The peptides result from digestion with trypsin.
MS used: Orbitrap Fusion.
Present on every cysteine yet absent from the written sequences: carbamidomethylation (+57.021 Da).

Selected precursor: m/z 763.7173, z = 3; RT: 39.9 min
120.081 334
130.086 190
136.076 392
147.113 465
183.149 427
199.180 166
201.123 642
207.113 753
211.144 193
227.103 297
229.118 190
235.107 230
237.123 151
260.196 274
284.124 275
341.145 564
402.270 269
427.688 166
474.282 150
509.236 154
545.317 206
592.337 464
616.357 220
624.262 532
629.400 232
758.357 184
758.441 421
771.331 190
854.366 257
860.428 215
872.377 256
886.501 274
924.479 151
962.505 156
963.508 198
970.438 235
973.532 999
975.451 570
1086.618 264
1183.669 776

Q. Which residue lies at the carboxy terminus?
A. The residue is lysine (K).

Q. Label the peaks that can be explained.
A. 147.113: y1, 260.196: y2, 402.270: y4, 629.400: y6, 758.441: y7, 886.501: y8, 973.532: y9, 1086.618: y10, 1183.669: y11, 592.337: y11++, 235.107: b2, 130.086: y1-NH3, 207.113: a2, 183.149: int. PL-CO, 201.123: int. LS, 211.144: int. PL, 227.103: int. PE, 284.124: int. PAD, 341.145: int. PEN, 509.236: int. PENPA, 624.262: int. PENPAD, 120.081: immonium F, 136.076: immonium Y

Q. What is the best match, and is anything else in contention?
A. AYPENPADFTPLSQEQVAAIK
Confidence: 0.99

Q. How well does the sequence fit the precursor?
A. Referenced to the computed m/z of 763.7181, the error is -1.1 ppm.

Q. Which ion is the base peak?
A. The ion y9 gives the peak at m/z 973.532; it corresponds to the last 9 residues (SQEQVAAIK), charge 1+.

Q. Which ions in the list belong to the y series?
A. y1, y2, y4, y6, y7, y8, y9, y10 and y11.